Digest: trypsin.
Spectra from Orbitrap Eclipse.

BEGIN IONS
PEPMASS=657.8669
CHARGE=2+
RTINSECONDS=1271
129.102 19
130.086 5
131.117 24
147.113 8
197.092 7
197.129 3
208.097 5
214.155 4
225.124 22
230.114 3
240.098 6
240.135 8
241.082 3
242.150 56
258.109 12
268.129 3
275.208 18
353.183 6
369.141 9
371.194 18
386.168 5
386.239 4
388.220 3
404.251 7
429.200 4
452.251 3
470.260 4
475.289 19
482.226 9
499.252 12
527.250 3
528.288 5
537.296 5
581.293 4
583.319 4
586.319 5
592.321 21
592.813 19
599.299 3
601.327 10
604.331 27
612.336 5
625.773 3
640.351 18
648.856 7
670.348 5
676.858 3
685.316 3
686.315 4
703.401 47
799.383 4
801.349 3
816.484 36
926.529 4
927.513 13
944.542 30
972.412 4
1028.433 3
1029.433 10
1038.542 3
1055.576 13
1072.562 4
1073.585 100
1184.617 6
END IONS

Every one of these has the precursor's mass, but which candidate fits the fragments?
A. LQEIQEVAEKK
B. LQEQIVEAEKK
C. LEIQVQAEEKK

(B)
b and y ions with a match: 12 for A, 15 for B and 5 for C.

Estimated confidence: 0.99
Ion assignments:
y9+ 1073.585
b2+ 242.150
y6+ 703.401
y7+ 816.484
y8+ 944.542
y5+ 604.331
b2-NH3+ 225.124
y10-H2O++ 592.321
y1-H2O+ 129.102
y10-NH3++ 592.813
y4+ 475.289
b3+ 371.194
y2+ 275.208
y8-NH3+ 927.513
y9-H2O+ 1055.576
internal-QE 258.109
b4+ 499.252
y10++ 601.327
b4-NH3+ 482.226
y1+ 147.113
y3+ 404.251
b3-H2O+ 353.183
internal-QE-H2O 240.098
y10-NH3+ 1184.617
y9++ 537.296
y5-H2O+ 586.319
y9-H2O++ 528.288
b5+ 612.336
internal-QEQ 386.168
y1-NH3+ 130.086
internal-VEAE 429.200
a2+ 214.155
internal-EQIV 470.260
y8-H2O+ 926.529
y3-H2O+ 386.239
internal-QE-CO 230.114